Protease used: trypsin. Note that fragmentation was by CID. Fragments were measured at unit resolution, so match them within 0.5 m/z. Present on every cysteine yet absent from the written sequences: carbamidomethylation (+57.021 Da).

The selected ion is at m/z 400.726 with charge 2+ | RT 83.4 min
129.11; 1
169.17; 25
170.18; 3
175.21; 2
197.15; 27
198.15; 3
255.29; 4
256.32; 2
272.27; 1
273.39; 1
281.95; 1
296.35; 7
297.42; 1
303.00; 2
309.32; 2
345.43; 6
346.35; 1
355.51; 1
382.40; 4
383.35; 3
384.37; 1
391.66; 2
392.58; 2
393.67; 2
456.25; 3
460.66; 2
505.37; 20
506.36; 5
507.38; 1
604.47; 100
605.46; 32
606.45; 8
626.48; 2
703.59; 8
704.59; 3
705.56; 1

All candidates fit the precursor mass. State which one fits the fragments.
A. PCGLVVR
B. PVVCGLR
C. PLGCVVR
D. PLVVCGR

B, PVVCGLR. Matched fragment ions of the b and y series: 4 for A, 10 for B, 3 for C and 4 for D.

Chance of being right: 0.98
Assigned peaks: a2 169.17, b2 197.15, b3 296.35, y3 345.43, b4 456.25, y4 505.37, y4 iso1 506.36, y5 604.47, y5 iso1 605.46, b6 626.48, y6 703.59, y6 iso1 704.59